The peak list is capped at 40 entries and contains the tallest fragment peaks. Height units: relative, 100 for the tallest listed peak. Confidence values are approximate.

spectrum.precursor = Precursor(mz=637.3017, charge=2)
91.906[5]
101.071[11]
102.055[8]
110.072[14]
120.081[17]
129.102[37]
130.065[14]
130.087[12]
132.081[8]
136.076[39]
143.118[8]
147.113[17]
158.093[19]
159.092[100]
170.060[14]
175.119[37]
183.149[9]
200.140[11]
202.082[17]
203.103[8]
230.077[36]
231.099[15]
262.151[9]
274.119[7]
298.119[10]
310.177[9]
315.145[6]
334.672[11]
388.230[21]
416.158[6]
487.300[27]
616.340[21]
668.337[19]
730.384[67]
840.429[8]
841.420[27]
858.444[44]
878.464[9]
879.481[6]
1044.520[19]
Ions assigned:
y1 +R: 175.119
y3 +NV: 388.230
y4 +V: 487.300
y5 +E: 616.340
y6 +N: 730.384
y7 +Q: 858.444
y8 +W: 1044.520
b2 +[+57.0215]-GD: 230.077
b3 +W: 416.158
y1-17: 158.093
y7-18: 840.429
y7-17: 841.420
a2: 202.082
WQ internal: 315.145
immonium Q: 101.071
immonium E: 102.055
immonium W: 159.092
Hits:
* [+57.0215]-GDWQNEVNVR (confidence 65%)
* GD[+57.0215]WQNEVNVR (confidence 10%)
Too few site-determining ions to place the modification firmly.
Neutral mass: 1272.589 Da

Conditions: The sample was digested using trypsin. Setup: Q Exactive HF, HCD.